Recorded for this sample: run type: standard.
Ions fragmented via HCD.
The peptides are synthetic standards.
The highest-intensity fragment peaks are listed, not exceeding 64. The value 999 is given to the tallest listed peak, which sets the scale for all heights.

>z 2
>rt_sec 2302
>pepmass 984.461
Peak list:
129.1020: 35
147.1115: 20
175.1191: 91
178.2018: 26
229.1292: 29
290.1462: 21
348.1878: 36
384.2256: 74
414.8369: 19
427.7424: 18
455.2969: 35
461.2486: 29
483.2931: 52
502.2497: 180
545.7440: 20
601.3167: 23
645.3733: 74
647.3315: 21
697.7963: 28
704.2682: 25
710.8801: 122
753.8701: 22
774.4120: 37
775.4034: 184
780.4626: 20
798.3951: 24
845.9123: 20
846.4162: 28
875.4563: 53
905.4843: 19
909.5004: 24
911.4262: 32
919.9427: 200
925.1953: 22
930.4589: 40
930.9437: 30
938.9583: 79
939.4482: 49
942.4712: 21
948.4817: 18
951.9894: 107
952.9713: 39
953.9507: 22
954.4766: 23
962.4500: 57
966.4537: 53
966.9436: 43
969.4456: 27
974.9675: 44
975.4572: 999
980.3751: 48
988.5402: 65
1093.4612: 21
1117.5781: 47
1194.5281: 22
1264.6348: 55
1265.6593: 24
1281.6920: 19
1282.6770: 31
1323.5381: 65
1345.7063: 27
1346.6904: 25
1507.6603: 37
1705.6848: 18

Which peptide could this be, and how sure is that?
EC[Carbamidomethyl]EERFELTEALSQAR
Assignment confidence: near certain

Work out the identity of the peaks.
precursor-H2O(2+) = 975.4572; y15(2+) = 919.9427; y13(2+) = 775.4034; y12(2+) = 710.8801; y1 = 175.1191; y6 = 645.3733; y9 = 988.5402; b10 = 1323.5381; y11 = 1264.6348; y8 = 875.4563; b7 = 980.3751; y10 = 1117.5781; y7 = 774.4120; b12 = 1507.6603; y15-NH3(2+) = 911.4262; y4 = 461.2486; y2-NH3 = 229.1292; b11(2+) = 697.7963; b5 = 704.2682; b9 = 1194.5281; b8 = 1093.4612

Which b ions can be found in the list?
b5, b7, b8, b9, b10, b11 and b12.

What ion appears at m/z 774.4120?
m/z 774.4120 is due to y7, that is, the last 7 residues (EALSQAR), charge 1+.

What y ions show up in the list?
y1, y4, y6, y7, y8, y9, y10, y11, y12, y13 and y15.

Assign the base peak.
Assignment for m/z 975.4572: precursor-H2O(2+), i.e. the whole peptide after loss of water.